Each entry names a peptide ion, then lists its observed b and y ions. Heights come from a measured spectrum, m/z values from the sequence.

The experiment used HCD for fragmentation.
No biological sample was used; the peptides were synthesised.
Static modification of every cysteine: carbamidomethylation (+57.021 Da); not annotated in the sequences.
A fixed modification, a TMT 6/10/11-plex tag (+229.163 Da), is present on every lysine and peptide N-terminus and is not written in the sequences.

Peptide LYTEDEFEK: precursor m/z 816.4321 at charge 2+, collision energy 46
343.254 = 100.0 = b1
376.276 = 46.0 = y1
505.318 = 18.0 = y2
506.318 = 41.0 = b2
607.365 = 16.0 = b3
652.387 = 10.0 = y3
736.408 = 10.0 = b4
781.429 = 6.0 = y4
851.435 = 36.0 = b5
980.477 = 9.0 = b6

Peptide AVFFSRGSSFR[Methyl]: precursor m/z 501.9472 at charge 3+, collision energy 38
189.135 = 61.0 = y1
301.207 = 32.0 = b1
336.203 = 6.0 = y2
362.198 = 3.0 = y6^2+
400.276 = 83.0 = b2
405.714 = 7.0 = y7^2+
423.235 = 11.0 = y3
469.276 = 13.0 = b6^2+
479.249 = 6.0 = y8^2+
497.787 = 2.0 = b7^2+
510.267 = 14.0 = y4
541.303 = 4.0 = b8^2+
547.344 = 100.0 = b3
552.783 = 16.0 = y9^2+
567.289 = 70.0 = y5
584.819 = 27.0 = b9^2+
602.317 = 20.0 = y10^2+
658.353 = 16.0 = b10^2+
694.413 = 25.0 = b4
723.390 = 2.0 = y6
781.445 = 10.0 = b5

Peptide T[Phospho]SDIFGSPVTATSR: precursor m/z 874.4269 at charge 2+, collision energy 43
175.119 = 100.0 = y1
262.151 = 30.0 = y2
363.199 = 18.0 = y3
411.184 = 19.0 = b1
434.236 = 30.0 = y4
438.233 = 7.0 = y9^2+
535.283 = 23.0 = y5
613.243 = 31.0 = b3
726.327 = 16.0 = b4
731.405 = 48.0 = y7
818.437 = 17.0 = y8
875.458 = 37.0 = y9
1022.527 = 30.0 = y10
1135.611 = 59.0 = y11
1250.638 = 7.0 = y12
1337.670 = 14.0 = y13

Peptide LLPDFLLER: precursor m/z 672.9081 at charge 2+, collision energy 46
175.119 = 91.0 = y1
304.162 = 11.0 = y2
343.254 = 100.0 = b1
417.246 = 9.0 = y3
445.243 = 31.0 = y7^2+
456.338 = 62.0 = b2
530.330 = 7.0 = y4
553.391 = 1.0 = b3
668.418 = 83.0 = b4
677.398 = 63.0 = y5
792.425 = 5.0 = y6
815.486 = 23.0 = b5
889.478 = 15.0 = y7
928.570 = 5.0 = b6
1002.562 = 5.0 = y8

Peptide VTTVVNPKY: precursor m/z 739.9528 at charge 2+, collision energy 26
329.239 = 66.7 = b1
630.402 = 66.7 = b4
636.392 = 100.0 = y3
649.416 = 100.0 = b8^2+
729.471 = 66.7 = b5
750.435 = 66.7 = y4
843.514 = 100.0 = b6
849.503 = 66.7 = y5
1150.667 = 100.0 = y8

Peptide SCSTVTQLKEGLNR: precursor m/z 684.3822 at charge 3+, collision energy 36
175.119 = 100.0 = y1
317.202 = 19.0 = b1
459.267 = 55.0 = y4
473.288 = 15.0 = y6^2+
477.233 = 11.0 = b2
564.265 = 13.0 = b3
588.310 = 22.0 = y5
644.383 = 24.0 = y9^2+
665.313 = 48.0 = b4
732.418 = 36.0 = b9^2+
764.381 = 40.0 = b5
796.940 = 46.0 = b10^2+
825.450 = 15.0 = b11^2+
865.429 = 16.0 = b6
939.014 = 66.0 = b13^2+
945.568 = 19.0 = y6
993.487 = 15.0 = b7
1058.652 = 17.0 = y7
1106.571 = 14.0 = b8

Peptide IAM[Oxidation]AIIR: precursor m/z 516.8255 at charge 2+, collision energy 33
175.119 = 100.0 = y1
288.203 = 4.4 = y2
343.254 = 27.9 = b1
401.287 = 2.9 = y3
414.291 = 10.3 = b2
472.324 = 11.8 = y4
561.327 = 8.8 = b3
619.360 = 1.5 = y5
632.364 = 25.0 = b4
690.397 = 8.8 = y6
745.448 = 25.0 = b5
858.532 = 10.3 = b6

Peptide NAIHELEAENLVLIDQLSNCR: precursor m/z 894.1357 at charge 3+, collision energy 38
175.119 = 11.0 = y1
333.200 = 44.0 = b4^2+
335.150 = 7.0 = y2
344.213 = 4.0 = b1
397.722 = 100.0 = b5^2+
415.250 = 22.0 = b2
449.193 = 7.0 = y3
454.264 = 40.0 = b6^2+
518.785 = 89.0 = b7^2+
528.334 = 51.0 = b3
536.225 = 18.0 = y4
554.303 = 54.0 = b8^2+
618.825 = 57.0 = b9^2+
649.309 = 10.0 = y5
665.393 = 24.0 = b4
675.846 = 75.0 = b10^2+
732.388 = 31.0 = b11^2+
777.367 = 39.0 = y6
781.922 = 4.0 = b12^2+
794.436 = 21.0 = b5
892.394 = 28.0 = y7
907.520 = 11.0 = b6
1005.478 = 24.0 = y8
1008.507 = 2.0 = y17^2+
1036.562 = 10.0 = b7
1107.600 = 3.0 = b8
1118.562 = 35.0 = y9
1217.631 = 16.0 = y10
1236.642 = 3.0 = b9
1330.715 = 2.0 = y11
1350.685 = 2.0 = b10
1444.758 = 2.0 = y12

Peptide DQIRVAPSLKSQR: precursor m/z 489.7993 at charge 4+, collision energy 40
175.119 = 100.0 = y1
303.178 = 4.9 = y2
345.197 = 52.4 = b1
348.884 = 4.9 = y7^3+
371.724 = 31.2 = b4^2+
374.237 = 3.3 = y4^2+
390.210 = 9.8 = y3
421.258 = 8.2 = b5^2+
430.779 = 8.2 = y5^2+
456.777 = 29.5 = b6^2+
473.256 = 60.6 = b2
474.295 = 9.8 = y6^2+
505.303 = 3.3 = b7^2+
522.822 = 86.9 = y7^2+
522.996 = 34.4 = b10^3+
538.000 = 44.3 = y12^3+
548.819 = 26.2 = b8^2+
552.007 = 18.0 = b11^3+
558.340 = 55.8 = y8^2+
586.340 = 21.3 = b3
594.693 = 41.0 = b12^3+
605.361 = 9.8 = b9^2+
607.875 = 32.8 = y9^2+

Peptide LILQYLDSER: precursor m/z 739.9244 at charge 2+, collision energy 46
175.119 = 86.0 = y1
304.162 = 8.0 = y2
310.156 = 2.0 = y5^2+
343.254 = 100.0 = b1
391.194 = 82.0 = y3
456.338 = 73.0 = b2
506.221 = 7.0 = y4
569.422 = 48.0 = b3
619.305 = 4.0 = y5
697.481 = 41.0 = b4
782.368 = 6.0 = y6
860.544 = 6.0 = b5
910.427 = 3.0 = y7
1023.511 = 7.0 = y8
1088.655 = 1.0 = b7
1136.595 = 5.0 = y9

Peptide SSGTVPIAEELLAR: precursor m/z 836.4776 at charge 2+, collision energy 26
175.119 = 25.0 = y1
317.202 = 25.0 = b1
472.324 = 25.0 = y4
562.303 = 25.0 = b4
661.372 = 100.0 = b5
1011.583 = 50.0 = y9

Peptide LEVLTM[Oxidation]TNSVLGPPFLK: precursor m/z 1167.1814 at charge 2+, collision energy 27
343.254 = 8.0 = b1
376.276 = 43.0 = y1
472.297 = 18.0 = b2
489.360 = 14.0 = y2
571.365 = 30.0 = b3
636.428 = 2.0 = y3
684.449 = 34.0 = b4
733.481 = 9.0 = y4
785.497 = 18.0 = b5
830.534 = 81.0 = y5
887.555 = 100.0 = y6
932.532 = 12.0 = b6
1000.639 = 48.0 = y7
1033.580 = 8.0 = b7
1099.708 = 8.0 = y8
1147.623 = 7.0 = b8
1186.740 = 9.0 = y9
1234.655 = 9.0 = b9
1300.783 = 8.0 = y10
1333.724 = 21.0 = b10
1401.830 = 8.0 = y11
1446.807 = 27.0 = b11
1503.829 = 22.0 = b12
1548.866 = 3.0 = y12
1649.913 = 5.0 = y13
1762.997 = 3.0 = y14